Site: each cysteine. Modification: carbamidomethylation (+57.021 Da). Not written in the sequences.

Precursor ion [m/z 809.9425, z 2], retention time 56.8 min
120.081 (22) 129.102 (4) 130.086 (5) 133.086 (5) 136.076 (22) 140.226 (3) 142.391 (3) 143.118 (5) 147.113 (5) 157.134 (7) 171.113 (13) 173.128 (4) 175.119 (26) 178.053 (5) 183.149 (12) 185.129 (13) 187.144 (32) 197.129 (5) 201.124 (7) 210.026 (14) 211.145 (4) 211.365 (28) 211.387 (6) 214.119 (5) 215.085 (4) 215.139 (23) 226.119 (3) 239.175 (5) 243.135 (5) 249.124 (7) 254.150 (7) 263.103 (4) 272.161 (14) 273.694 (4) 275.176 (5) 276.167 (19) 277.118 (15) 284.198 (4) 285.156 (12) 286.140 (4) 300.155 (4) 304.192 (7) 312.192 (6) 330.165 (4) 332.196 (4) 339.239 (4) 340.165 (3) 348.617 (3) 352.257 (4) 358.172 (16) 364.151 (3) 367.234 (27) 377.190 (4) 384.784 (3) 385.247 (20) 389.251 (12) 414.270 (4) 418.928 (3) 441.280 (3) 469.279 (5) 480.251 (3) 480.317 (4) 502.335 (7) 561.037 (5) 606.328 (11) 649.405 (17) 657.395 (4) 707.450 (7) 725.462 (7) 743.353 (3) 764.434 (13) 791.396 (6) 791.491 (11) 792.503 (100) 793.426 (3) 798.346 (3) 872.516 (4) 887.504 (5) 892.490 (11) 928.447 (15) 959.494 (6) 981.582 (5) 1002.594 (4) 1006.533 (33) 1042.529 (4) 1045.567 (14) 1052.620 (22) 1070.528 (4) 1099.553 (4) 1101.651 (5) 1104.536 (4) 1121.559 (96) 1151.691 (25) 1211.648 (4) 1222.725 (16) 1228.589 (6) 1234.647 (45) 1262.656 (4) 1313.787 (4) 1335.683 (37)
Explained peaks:
  175.12 y1+
  276.17 y2+
  389.25 y3+
  502.34 y4+
  649.41 y5+
  764.43 y6+
  892.49 y7+
  1006.53 y8+
  1121.56 y9+
  1234.65 y10+
  1335.68 y11+
  171.11 b2+
  284.20 b3+
  385.25 b4+
  1104.54 y9-NH3+
  367.23 b4-H2O+
  480.32 b5-H2O+
  1099.55 b10-H2O+
  143.12 a2+
  254.15 internal-GIT-H2O
  272.16 internal-GIT
  330.17 internal-TID
  120.08 imm. F
Candidates, best first:
1. LGITIDNQDFLITR | almost certain, 99%
PTMs: none
Theoretical neutral mass: 1617.8726 Da
Matched intensity: 40%
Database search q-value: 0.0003
Source protein: Sll1442 protein (sll1442, P74209)
Protein positions: 41-54
Order not fixed by the main ion series: L1-G2

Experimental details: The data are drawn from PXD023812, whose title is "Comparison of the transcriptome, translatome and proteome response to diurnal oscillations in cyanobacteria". Organism(s): Synechocystis sp. PCC 6803 substr. GT-I. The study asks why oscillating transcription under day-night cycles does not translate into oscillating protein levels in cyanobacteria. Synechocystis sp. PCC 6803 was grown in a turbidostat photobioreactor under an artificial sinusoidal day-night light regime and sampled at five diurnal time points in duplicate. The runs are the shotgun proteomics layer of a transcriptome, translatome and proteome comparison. The sample: strain: PCC 6803 substrain GT-I; material: cells; medium: BG-11; setting: turbidostat photobioreactor, artificial day-night light regime, 7% CO2. Cleavage enzyme: trypsin. Recorded with HCD fragmentation (instrument: Q Exactive HF).